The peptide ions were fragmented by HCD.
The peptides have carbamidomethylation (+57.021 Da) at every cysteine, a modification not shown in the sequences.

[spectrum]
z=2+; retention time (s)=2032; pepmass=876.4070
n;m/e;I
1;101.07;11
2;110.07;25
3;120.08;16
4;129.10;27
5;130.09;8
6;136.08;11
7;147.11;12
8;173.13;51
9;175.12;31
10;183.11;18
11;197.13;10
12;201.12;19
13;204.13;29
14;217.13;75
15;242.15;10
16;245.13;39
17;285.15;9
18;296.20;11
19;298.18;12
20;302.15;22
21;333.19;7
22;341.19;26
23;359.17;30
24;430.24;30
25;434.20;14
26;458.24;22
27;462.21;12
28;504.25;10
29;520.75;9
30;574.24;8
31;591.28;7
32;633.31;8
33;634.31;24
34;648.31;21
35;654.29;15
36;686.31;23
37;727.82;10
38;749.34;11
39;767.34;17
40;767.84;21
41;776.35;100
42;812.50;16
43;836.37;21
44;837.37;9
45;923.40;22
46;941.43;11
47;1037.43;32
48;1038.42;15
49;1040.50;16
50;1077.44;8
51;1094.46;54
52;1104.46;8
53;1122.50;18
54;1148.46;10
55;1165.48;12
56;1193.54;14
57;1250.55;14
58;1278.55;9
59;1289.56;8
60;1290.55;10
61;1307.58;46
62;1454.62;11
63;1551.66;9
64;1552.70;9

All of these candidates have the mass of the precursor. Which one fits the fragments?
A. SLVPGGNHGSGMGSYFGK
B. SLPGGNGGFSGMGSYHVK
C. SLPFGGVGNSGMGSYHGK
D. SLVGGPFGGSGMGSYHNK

Best fit: C
The b and y ions that match come to 4 for A, 6 for B, 19 for C and 7 for D.

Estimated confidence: 99%
Fragment ions: y1 = 147.11 | y2 = 204.13 | y3 = 341.19 | y4 = 504.25 | y5 = 591.28 | y6 = 648.31 | y8 = 836.37 | y9 = 923.40 | y10 = 1037.43 | y11 = 1094.46 | y12 = 1193.54 | y13 = 1250.55 | y14 = 1307.58 | y14^2 = 654.29 | y15 = 1454.62 | y15^2 = 727.82 | y16^2 = 776.35 | b2 = 201.12 | b3 = 298.18 | y1-H2O = 129.10 | y1-NH3 = 130.09 | y11-NH3 = 1077.44 | y14-H2O = 1289.56 | y14-NH3 = 1290.55 | y16-H2O^2 = 767.34 | y16-NH3^2 = 767.84 | b2-H2O = 183.11 | a2 = 173.13 | internal-PF-CO = 217.13 | internal-PF = 245.13 | internal-PFG = 302.15 | internal-PFGG = 359.17 | internal-PFGGV = 458.24 | imm H = 110.07 | imm F = 120.08 | imm Y = 136.08